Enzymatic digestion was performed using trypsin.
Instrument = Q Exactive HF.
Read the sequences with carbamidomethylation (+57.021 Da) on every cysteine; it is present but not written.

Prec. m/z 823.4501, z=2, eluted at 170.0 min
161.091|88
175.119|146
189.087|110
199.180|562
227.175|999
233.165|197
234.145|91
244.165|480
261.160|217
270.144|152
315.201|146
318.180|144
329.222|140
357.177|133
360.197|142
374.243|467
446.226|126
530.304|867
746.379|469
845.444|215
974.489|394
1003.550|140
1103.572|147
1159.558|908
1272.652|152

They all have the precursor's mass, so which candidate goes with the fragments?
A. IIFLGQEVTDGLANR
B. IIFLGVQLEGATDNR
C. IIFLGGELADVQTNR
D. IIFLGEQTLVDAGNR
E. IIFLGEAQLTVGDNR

Result: A, IIFLGQEVTDGLANR. Count of matched b and y ions: 10 for A, 5 for B, 5 for C, 6 for D and 5 for E.

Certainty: very strong, 99%
Fragment matches: 175.119 y1; 199.180 a2; 227.175 b2; 233.165 internal IF-CO; 261.160 internal IF; 318.180 internal FLG; 357.177 internal QEV; 360.197 y3; 374.243 b3; 530.304 y5; 746.379 y7; 845.444 y8; 974.489 y9; 1159.558 y11; 1272.652 y12